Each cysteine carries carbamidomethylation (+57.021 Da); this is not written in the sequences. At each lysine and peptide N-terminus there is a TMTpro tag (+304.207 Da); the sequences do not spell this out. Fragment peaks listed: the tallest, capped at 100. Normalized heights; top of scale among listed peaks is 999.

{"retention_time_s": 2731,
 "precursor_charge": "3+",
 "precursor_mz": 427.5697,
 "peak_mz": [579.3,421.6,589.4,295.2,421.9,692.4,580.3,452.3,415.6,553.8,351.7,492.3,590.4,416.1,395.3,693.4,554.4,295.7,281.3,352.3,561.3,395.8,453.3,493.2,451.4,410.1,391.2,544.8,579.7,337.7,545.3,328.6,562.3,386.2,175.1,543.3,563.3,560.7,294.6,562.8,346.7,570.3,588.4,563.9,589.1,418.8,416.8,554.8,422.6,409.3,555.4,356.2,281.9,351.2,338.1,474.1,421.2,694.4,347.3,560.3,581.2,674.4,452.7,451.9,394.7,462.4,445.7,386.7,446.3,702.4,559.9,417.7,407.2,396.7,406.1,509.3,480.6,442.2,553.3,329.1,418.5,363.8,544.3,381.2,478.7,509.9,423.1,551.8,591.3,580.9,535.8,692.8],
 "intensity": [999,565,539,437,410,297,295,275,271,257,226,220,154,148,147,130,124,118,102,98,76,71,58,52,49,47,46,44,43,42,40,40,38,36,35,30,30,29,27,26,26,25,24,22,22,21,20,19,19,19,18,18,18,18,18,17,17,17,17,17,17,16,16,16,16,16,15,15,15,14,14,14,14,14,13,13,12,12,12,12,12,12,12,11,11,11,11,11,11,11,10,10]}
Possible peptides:
* FHLSTTDR [0.99]
Modified residues: only the fixed ones
Mass error: +2.1 ppm
Bonds covered: 6 of 7
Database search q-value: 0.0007
From protein: Serine/threonine-protein phosphatase (PPP3CC, F7BBG8)
Order not shown by the fragments: T6-D7
Peak annotations:
175.1: y1
391.2: y3
492.3: y4
579.3: y5
692.4: y6
346.7: y6^2
415.6: y7^2
452.3: b1
589.4: b2
295.2: b2^2
351.7: b3^2
395.3: b4^2
553.8: b7^2
281.3: y5-H2O^2
421.6: precursor-H2O^3
493.2: y4 iso1
590.4: b2 iso1

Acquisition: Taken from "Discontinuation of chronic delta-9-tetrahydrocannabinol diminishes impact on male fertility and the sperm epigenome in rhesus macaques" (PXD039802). Taxon: Macaca mulatta. Sample details: run type: fraction series; material: seminal fluid; mixed conditions: pre-THC, moderate THC, heavy THC and post-discontinuation samples plus pooled reference. Proteins were digested with trypsin. The mass spectrometer used for acquisition was Orbitrap Fusion. Fragments were measured at unit resolution, so match them within 0.5 m/z.